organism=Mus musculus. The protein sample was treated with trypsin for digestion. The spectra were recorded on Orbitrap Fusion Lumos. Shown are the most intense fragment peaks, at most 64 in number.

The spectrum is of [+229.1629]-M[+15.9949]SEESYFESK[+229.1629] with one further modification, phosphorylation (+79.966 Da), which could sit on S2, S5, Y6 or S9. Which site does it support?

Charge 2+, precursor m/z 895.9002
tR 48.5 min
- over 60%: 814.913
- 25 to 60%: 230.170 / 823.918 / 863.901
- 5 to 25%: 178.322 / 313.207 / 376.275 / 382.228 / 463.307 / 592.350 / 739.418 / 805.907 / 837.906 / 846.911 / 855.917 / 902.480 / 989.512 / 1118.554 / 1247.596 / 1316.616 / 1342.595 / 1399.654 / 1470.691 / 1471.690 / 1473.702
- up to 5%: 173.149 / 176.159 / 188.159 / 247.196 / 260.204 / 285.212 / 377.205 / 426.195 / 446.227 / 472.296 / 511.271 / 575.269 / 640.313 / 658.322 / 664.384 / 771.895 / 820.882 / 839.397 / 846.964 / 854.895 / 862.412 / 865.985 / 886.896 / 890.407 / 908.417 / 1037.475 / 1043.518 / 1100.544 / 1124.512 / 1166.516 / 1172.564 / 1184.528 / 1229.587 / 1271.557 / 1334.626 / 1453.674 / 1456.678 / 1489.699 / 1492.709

Localized to S2: [+229.1629]-M[+15.9949]S[+79.9663]EESYFESK[+229.1629]. S2, not S5, is consistent with y6+ at 989.512, y7+ at 1118.554 and y8+ at 1247.596. S2, not Y6, is consistent with y5+ at 902.480, y6+ at 989.512 and y8+ at 1247.596. On the basis of y2+ at 463.307, y3+ at 592.350 and y6+ at 989.512, the site that fits is S2, not S9.

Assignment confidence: very strong
Ions assigned: 376.275 -> y1+ | 463.307 -> y2+ | 592.350 -> y3+ | 739.418 -> y4+ | 902.480 -> y5+ | 989.512 -> y6+ | 1118.554 -> y7+ | 1247.596 -> y8+ | 377.205 -> b1+ | 1100.544 -> y7-H2O+ | 1229.587 -> y8-H2O+ | 1316.616 -> y9-H3PO4+ | 446.227 -> b2-H3PO4+ | 575.269 -> b3-H3PO4+ | 846.911 -> p-H3PO4++ | 863.901 -> p-CH4SO++ | 886.896 -> p-H2O++ | 230.170 -> cleaved tag